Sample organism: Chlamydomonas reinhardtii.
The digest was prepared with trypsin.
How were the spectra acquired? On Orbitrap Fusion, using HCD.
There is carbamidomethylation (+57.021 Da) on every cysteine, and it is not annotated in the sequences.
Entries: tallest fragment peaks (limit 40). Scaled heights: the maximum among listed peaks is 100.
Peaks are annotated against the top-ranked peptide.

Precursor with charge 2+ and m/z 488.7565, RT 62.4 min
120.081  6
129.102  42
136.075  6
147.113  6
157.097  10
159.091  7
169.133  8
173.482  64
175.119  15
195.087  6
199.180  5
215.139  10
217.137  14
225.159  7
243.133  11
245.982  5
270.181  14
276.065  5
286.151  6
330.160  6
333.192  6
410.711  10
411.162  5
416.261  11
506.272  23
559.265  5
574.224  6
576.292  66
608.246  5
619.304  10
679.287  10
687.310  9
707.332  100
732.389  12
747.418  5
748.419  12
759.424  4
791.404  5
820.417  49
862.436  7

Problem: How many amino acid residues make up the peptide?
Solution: 8 amino acid residues.

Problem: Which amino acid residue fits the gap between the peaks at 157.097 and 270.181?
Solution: The gap comes to 113.084. The residue that fits is leucine or isoleucine (L/I), residue mass 113.084.

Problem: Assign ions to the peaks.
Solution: 129.102 -> a2, 157.097 -> b2, 175.119 -> y1, 270.181 -> b3, 286.151 -> y2-NH3, 410.711 -> y6²⁺, 416.261 -> y3, 559.265 -> y4-NH3, 576.292 -> y4, 707.332 -> y5, 820.417 -> y6

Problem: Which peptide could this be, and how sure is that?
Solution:
* GVIMCLQR - 99%
Further peaks fit a co-eluting peptide: SEGHYIVACDWK/3 at m/z 488.89, with 147.113 -> y1, 333.192 -> y2, 411.162 -> b4, 574.224 -> b5, 608.246 -> y4, 679.287 -> y5, 687.310 -> b6